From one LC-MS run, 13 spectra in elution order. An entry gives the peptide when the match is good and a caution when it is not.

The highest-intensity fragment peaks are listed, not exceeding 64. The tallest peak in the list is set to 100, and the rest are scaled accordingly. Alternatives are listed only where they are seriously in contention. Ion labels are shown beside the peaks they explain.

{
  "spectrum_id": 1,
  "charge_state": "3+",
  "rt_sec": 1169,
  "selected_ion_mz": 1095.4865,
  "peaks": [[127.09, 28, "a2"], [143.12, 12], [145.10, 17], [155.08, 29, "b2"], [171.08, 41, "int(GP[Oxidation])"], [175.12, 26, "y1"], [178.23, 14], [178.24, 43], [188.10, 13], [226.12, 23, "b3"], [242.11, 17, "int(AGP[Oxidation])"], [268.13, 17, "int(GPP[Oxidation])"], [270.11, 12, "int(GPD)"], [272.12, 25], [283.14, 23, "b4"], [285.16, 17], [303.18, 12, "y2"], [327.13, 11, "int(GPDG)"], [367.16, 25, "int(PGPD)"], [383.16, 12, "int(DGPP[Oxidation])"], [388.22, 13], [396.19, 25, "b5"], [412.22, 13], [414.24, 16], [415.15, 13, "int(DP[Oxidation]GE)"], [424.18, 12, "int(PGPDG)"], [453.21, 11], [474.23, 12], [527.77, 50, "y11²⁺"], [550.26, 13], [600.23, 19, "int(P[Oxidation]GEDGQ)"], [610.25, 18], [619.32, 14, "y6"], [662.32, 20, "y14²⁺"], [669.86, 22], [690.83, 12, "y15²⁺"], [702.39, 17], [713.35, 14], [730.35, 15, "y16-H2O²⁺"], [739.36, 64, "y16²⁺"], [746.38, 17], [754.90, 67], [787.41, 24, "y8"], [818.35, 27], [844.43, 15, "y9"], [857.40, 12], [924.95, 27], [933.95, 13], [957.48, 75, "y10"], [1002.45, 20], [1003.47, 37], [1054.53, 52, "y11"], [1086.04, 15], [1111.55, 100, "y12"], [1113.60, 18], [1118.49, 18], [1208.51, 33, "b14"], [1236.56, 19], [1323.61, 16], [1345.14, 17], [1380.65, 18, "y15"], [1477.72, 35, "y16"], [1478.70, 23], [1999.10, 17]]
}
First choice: GPAGP[Oxidation]P[Oxidation]GGP[Oxidation]GDKGDP[Oxidation]GEDGQPGPDGPP[Oxidation]GPAGTTGQR
Confidence: 35%
Could also be: something unlisted - 65%

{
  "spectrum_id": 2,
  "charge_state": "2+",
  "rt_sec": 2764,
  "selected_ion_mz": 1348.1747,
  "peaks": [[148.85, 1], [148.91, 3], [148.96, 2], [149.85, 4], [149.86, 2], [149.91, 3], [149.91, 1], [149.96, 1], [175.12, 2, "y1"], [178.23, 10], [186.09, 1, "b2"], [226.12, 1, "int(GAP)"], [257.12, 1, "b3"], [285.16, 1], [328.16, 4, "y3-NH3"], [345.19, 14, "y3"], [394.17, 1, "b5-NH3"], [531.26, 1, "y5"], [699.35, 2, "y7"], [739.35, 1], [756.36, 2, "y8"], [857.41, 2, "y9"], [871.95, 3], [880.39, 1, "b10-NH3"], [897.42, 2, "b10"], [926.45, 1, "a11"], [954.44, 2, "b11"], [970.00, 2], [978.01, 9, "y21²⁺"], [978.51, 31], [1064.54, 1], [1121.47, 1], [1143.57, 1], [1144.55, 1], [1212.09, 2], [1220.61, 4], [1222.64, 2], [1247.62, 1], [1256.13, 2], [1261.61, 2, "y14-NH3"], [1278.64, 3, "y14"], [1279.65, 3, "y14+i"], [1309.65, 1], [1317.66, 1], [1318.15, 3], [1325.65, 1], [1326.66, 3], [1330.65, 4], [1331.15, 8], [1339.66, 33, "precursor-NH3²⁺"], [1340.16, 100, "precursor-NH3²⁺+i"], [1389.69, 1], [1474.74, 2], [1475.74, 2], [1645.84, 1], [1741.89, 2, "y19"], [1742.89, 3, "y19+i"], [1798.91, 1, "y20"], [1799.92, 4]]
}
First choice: QGAPGASGDRGPP[Oxidation]GPVGPPGLTGPAGEP[Oxidation]GR
Confidence: 30%
Could also be: something unlisted - 70%

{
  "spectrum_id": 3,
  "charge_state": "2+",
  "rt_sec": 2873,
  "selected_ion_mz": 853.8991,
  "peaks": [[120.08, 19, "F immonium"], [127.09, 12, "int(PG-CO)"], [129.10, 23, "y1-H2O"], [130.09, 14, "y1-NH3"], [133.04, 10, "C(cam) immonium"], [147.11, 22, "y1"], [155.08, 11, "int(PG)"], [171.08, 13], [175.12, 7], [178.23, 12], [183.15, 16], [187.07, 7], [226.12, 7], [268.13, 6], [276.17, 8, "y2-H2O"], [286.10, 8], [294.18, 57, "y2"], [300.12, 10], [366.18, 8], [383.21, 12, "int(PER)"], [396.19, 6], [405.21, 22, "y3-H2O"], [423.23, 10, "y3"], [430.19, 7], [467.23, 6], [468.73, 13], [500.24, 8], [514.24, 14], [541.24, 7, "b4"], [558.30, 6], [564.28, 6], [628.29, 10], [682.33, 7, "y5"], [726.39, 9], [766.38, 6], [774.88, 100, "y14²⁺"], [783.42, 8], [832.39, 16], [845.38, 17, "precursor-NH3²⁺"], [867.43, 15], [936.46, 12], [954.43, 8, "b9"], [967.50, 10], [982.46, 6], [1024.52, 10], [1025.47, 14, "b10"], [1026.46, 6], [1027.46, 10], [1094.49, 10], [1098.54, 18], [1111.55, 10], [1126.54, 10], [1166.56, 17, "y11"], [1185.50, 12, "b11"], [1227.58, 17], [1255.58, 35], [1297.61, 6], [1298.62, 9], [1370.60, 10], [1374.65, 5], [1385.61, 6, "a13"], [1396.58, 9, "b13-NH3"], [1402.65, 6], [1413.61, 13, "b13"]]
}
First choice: [Carbamyl]-DPERPGTSAAC[Carbamidomethyl]VEFK
Confidence: 90%
Could also be: none
Modified residues: carbamylation on the N-terminus and carbamidomethylation on C11; From protein: Cartilage intermediate layer protein 2 (CILP2, Q8IUL8); Protein's organism: Homo sapiens; Order not fixed by the main ion series: P2-R4, P5-A9

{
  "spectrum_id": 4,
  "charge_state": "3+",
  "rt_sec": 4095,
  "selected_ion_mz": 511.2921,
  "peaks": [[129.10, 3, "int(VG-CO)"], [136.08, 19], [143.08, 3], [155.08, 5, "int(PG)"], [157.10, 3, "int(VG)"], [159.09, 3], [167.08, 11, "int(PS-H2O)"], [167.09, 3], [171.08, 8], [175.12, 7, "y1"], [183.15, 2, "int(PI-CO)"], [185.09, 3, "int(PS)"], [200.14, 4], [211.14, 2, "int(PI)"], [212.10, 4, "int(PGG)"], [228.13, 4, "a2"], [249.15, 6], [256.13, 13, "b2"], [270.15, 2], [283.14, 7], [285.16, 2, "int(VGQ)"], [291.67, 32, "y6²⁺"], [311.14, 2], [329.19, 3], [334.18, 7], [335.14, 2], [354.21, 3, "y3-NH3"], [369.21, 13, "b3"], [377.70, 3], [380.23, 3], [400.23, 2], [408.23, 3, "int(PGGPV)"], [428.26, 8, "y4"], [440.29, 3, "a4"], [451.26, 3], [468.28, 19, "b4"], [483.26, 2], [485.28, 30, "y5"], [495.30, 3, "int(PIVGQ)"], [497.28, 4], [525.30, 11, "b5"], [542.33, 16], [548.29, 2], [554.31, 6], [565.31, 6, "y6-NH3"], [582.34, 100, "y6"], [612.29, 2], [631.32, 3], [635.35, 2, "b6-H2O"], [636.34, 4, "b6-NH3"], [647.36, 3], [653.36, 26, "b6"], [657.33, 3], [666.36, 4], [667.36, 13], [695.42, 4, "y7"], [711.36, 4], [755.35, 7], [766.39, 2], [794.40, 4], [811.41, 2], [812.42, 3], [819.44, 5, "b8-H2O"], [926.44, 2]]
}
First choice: [Carbamidomethyl]-TPIVGQPSIPGGPVR
Confidence: 70%
Could also be: something unlisted - 30%

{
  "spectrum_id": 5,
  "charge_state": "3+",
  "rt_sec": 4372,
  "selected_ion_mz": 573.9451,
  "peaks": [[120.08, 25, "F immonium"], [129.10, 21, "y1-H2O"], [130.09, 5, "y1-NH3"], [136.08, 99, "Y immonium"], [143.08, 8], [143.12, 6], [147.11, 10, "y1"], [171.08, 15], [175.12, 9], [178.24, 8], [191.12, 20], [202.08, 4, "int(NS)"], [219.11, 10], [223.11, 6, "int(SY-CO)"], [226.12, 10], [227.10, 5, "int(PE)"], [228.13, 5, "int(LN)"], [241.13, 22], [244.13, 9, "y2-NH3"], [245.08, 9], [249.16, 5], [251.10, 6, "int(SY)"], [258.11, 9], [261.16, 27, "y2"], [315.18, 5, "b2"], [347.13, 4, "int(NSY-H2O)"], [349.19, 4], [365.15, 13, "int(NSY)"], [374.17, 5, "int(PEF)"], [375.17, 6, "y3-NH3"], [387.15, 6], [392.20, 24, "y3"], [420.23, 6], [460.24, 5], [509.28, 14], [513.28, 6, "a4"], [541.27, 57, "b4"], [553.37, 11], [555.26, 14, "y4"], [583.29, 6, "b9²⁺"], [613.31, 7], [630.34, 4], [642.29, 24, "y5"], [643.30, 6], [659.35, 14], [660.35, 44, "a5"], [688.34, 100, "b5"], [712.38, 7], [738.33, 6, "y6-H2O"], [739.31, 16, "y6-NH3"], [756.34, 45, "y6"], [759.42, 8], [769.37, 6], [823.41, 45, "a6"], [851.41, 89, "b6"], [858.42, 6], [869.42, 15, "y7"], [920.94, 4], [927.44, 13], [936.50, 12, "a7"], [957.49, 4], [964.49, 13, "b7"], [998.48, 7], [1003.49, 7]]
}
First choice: [Carbamidomethyl]-TRPEFYLNSYMNK
Confidence: 55%
Could also be: TRPE[Carbamidomethyl]FYLNSYMNK - 10%; something unlisted - 35%
The peaks do not settle the modification site.

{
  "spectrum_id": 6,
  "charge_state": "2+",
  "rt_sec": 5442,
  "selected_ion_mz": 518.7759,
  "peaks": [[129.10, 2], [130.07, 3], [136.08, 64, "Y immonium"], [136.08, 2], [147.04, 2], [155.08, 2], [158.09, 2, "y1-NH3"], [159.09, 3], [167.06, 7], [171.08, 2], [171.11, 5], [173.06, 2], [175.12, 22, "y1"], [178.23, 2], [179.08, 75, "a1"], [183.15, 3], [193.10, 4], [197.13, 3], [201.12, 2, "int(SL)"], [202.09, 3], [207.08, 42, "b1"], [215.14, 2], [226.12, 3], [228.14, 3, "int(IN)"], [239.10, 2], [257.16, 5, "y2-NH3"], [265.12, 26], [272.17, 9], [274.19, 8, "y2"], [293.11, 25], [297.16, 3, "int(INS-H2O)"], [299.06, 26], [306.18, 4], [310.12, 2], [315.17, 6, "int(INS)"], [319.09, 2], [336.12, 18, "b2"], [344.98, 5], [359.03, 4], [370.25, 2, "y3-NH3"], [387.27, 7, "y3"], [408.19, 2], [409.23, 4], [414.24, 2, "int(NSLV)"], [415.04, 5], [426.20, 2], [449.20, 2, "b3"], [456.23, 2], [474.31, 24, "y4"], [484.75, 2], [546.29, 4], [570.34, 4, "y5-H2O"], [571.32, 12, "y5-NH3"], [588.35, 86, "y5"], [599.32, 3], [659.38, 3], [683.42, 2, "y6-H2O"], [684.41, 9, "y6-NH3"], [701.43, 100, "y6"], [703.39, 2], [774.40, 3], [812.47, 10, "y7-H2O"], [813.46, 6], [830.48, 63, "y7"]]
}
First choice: [Carbamyl]-YEINSLVR
Confidence: 85%
Could also be: something unlisted - 15%
Modified residues: carbamylation on the N-terminus; From protein: Aggrecan core protein (ACAN, P16112); Protein's organism: Homo sapiens; Order not fixed by the main ion series: none

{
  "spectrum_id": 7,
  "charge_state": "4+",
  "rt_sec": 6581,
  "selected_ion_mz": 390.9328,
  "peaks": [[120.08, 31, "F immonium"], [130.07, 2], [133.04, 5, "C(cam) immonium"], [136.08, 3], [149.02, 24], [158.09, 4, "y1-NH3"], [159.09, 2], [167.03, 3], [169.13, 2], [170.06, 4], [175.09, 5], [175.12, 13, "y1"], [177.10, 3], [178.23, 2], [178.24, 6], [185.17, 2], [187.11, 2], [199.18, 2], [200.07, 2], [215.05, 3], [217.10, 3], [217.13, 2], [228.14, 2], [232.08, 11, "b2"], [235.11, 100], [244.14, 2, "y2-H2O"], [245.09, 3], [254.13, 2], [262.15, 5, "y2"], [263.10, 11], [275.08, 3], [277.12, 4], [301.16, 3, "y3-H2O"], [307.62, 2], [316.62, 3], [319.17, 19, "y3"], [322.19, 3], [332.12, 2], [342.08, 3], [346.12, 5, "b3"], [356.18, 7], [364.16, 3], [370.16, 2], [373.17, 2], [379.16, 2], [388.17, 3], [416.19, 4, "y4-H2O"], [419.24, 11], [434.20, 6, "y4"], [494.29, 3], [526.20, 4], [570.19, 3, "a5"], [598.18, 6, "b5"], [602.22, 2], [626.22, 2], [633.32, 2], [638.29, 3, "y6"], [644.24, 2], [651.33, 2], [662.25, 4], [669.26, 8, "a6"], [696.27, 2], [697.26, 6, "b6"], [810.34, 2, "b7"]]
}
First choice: AC[Carbamidomethyl]NLDVILGFDGSR, carrying an aluminium ion in place of three protons (+23.958 Da) at an undetermined site
Confidence: 90%
Could also be: none
From protein: Collagen alpha-3(VI) chain (COL6A3, P12111); Protein's organism: Homo sapiens

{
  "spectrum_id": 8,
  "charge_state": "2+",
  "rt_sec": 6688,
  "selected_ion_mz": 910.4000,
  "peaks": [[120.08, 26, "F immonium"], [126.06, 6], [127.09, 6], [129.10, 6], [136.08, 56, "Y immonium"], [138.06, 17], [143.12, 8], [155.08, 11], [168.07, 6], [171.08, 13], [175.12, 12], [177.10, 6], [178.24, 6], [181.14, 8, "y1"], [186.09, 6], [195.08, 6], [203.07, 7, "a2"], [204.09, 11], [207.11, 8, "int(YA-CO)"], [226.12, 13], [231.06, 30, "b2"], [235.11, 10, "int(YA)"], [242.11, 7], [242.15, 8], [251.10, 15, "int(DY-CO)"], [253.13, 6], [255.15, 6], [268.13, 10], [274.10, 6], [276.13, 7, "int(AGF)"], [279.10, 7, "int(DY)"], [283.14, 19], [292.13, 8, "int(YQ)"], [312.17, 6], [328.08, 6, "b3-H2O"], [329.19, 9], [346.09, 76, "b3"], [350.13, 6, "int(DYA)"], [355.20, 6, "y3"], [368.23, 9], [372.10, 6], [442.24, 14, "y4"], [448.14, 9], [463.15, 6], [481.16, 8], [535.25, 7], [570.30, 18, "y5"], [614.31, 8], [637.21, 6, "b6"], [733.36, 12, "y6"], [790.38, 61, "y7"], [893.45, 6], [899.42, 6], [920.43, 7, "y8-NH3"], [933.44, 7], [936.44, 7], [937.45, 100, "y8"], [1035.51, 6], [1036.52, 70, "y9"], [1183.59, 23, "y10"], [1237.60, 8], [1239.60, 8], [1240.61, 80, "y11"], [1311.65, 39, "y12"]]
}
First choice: DDDYAGFVFGYQSSSR[Label:13C(6)]
Confidence: 99%
Could also be: none
Modified residues: a heavy SILAC label on R16; Order not fixed by the main ion series: none

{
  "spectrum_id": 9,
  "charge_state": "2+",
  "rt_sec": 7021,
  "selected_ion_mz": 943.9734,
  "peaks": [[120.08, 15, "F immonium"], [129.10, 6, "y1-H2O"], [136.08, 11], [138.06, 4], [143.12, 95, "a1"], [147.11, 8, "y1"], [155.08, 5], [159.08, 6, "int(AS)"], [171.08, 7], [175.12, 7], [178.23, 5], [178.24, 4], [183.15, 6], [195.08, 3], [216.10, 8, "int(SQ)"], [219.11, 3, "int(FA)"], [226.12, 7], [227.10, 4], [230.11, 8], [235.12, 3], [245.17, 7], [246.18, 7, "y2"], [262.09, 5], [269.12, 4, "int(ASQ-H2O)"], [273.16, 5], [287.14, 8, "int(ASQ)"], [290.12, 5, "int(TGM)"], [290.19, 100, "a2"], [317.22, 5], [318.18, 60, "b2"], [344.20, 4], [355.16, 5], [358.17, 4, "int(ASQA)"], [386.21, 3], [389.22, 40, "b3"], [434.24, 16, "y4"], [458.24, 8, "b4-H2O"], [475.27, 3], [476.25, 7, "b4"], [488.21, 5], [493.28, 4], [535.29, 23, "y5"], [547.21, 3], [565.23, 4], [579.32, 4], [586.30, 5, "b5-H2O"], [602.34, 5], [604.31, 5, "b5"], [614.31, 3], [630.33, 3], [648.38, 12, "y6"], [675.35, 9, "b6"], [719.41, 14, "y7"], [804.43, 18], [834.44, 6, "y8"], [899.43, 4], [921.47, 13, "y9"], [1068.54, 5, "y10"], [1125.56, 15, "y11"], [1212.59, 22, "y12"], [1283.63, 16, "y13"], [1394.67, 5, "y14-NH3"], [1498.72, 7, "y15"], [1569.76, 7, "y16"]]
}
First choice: [Carbamidomethyl]-IFASQASGFSDALTGMVK
Confidence: 70%
Could also be: something unlisted - 30%

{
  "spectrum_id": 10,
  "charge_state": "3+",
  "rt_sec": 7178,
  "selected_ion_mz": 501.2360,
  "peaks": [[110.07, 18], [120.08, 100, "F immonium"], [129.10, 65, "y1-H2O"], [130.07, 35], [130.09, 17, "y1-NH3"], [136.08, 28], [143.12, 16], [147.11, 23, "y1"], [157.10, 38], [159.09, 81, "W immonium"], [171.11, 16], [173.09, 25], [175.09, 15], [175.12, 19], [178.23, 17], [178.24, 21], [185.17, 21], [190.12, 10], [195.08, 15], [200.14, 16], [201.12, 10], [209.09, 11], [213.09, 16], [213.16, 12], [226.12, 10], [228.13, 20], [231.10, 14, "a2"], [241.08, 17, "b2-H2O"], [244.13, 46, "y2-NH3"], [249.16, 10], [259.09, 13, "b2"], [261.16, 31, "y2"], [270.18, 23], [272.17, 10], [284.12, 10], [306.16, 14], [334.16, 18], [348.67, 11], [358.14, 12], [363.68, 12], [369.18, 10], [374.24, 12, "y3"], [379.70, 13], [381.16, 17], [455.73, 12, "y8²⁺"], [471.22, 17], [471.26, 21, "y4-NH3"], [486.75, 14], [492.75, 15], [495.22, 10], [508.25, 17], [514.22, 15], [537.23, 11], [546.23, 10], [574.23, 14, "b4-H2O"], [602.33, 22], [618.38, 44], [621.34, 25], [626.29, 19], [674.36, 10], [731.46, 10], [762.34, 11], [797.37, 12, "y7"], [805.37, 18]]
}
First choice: EEFWLGLDNLNK plus an aluminium ion in place of three protons (+23.958 Da), site not determined
Confidence: 90%
Could also be: none
From protein: Tenascin (TNC, P24821); Protein's organism: Homo sapiens

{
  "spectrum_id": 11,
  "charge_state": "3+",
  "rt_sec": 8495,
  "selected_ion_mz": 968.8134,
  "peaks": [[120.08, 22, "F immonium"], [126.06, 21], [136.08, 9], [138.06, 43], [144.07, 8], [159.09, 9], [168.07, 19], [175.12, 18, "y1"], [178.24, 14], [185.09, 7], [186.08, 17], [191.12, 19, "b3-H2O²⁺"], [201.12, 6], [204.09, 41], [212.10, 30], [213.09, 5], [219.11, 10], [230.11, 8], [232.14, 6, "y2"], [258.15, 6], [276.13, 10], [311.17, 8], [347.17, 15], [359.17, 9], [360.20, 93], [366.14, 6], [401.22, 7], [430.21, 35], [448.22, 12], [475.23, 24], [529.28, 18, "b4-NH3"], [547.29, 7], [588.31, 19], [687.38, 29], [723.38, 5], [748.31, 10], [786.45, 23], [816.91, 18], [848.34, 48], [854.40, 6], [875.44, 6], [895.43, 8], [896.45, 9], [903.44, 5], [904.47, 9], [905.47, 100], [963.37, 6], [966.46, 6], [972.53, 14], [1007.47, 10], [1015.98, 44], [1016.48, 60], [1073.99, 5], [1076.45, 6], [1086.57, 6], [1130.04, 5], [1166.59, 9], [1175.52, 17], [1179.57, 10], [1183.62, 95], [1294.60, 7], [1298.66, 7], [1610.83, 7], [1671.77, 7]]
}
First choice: RELFIEEIQAGSQGQAGASDSPSARSGR
Confidence: 20%
Could also be: AFQEFIR[Label:13C(6)]STPYSAYDPETYTGHWK[Label:2H(4)] - 10%; something unlisted - 70%
More than one peptide fits the precursor and some of the fragments.

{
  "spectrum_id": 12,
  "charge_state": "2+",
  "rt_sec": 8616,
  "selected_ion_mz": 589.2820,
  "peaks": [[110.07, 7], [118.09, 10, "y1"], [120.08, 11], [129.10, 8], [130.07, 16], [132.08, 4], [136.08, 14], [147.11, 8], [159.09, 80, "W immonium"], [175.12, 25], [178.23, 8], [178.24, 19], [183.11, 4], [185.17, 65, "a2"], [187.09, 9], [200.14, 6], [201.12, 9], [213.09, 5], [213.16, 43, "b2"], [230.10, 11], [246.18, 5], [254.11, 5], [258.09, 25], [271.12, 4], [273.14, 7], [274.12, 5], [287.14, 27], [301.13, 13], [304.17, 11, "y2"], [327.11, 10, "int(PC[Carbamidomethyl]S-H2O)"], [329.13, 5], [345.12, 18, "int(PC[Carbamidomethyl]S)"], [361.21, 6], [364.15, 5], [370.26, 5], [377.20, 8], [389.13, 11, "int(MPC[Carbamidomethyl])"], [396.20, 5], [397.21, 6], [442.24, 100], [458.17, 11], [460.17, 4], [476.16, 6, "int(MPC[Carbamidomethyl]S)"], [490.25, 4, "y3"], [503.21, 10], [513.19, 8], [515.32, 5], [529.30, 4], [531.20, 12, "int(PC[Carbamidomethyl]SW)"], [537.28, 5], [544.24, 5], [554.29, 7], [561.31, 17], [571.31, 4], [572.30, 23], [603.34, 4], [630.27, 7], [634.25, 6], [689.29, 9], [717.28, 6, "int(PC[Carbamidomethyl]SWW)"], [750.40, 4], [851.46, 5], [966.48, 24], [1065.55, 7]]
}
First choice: VIMPC[Carbamidomethyl]SWWV
Confidence: 40%
Could also be: something unlisted - 60%

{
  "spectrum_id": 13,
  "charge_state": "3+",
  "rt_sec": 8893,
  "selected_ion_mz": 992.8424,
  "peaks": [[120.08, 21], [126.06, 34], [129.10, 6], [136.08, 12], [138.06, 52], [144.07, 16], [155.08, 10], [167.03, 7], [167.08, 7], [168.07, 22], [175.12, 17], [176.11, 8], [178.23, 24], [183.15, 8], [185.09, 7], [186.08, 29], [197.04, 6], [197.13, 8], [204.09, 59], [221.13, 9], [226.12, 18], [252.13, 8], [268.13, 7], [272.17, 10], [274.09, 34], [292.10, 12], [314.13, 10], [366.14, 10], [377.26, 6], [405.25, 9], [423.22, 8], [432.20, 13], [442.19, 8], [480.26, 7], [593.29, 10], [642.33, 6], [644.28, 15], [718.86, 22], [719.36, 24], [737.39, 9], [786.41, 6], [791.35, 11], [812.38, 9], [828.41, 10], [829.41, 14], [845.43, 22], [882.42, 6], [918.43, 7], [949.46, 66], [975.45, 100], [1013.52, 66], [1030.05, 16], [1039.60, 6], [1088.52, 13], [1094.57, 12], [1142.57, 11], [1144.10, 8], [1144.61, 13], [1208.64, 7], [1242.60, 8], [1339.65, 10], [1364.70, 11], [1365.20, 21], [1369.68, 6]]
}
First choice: unidentified

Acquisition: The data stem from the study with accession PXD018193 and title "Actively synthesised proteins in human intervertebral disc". organism=Homo sapiens. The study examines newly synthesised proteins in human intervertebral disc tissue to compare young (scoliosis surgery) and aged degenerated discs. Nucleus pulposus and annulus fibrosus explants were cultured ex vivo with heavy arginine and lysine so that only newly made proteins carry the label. Disc explants cultured 7 days in hypoxia with Arg6/Lys4 SILAC medium; pulverised, GuHCl extraction, ethanol precipitation, TCEP/iodoacetamide, Trypsin/LysC digestion; nanoLC C18 50 cm, Orbitrap Fusion Lumos positive DDA HCD. Sample details: material: annulus fibrosus; clinical group: adolescent idiopathic scoliosis (young, non-degenerated); treatment: ex vivo explant culture with heavy arginine and lysine in hypoxia (1% oxygen); time: 7 days; medium: arginine- and lysine-free alpha-MEM with 10% dialysed FBS, Arg6 and Lys4. Enzymatic digestion was performed using trypsin. Instrument: Orbitrap Fusion Lumos, HCD.